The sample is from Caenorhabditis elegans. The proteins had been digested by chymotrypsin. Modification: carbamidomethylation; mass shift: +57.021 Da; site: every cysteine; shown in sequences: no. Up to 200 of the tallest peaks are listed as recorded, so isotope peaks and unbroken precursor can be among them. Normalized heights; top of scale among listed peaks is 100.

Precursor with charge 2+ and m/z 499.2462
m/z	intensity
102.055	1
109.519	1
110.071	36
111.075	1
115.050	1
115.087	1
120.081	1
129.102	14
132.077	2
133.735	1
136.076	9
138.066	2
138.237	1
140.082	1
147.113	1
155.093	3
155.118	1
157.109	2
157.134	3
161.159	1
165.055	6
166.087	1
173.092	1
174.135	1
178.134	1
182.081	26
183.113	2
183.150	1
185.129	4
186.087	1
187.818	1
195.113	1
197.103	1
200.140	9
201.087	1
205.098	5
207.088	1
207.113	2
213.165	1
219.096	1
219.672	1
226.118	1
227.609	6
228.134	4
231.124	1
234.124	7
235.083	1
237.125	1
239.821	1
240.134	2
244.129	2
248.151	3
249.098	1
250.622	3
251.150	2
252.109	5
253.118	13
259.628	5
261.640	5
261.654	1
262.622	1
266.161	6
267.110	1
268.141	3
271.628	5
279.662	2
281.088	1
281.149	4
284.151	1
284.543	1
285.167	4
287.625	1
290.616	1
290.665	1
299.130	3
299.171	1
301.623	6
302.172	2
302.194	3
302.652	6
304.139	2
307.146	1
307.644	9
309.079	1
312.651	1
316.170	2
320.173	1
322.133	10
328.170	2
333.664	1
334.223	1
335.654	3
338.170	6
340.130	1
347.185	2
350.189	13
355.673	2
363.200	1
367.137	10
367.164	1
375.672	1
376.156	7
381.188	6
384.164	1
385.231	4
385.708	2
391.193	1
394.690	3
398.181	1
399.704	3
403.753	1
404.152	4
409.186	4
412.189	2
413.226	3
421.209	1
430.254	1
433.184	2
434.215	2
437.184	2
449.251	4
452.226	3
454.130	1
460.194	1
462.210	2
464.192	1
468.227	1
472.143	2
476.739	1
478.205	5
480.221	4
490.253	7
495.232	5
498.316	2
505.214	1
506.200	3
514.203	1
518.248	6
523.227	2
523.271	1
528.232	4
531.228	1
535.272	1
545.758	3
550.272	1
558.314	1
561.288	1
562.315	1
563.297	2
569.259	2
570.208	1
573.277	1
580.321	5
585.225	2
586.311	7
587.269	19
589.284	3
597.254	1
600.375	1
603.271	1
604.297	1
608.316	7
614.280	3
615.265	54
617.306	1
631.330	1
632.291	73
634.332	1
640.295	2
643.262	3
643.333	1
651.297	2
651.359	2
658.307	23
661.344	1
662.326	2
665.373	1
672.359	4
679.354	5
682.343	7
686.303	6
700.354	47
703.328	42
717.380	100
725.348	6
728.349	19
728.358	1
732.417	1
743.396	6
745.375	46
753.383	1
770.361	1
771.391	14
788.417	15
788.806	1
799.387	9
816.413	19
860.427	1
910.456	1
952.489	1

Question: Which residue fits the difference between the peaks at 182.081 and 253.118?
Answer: The two peaks differ by 71.037; this matches alanine (A), residue mass 71.037.

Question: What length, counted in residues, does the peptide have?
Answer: 8 residues.

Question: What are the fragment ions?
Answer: 110.071 is immonium H, 111.075 is immonium H 13C, 136.076 is immonium Y, 182.081 is y1, 248.151 is b2-18, 250.622 is b4-18^2, 253.118 is y2, 259.628 is b4^2, 266.161 is b2, 299.171 is int. NIA, 307.644 is b5-18^2, 367.137 is int. DHN, 381.188 is b3, 399.704 is b7-18^2, 480.221 is int. DHNI, 490.253 is a4, 495.232 is int. KDHN, 518.248 is b4, 604.297 is a5, 614.280 is b5-18, 615.265 is b5-17, 617.306 is y5, 632.291 is b5, 717.380 is a6, 728.349 is b6-17, 745.375 is b6, 788.417 is a7, 799.387 is b7-17, 816.413 is b7, 860.427 is y7

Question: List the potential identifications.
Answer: HKDHNIAY
Confidence: firm, 99%
Lower-ranked matches: none close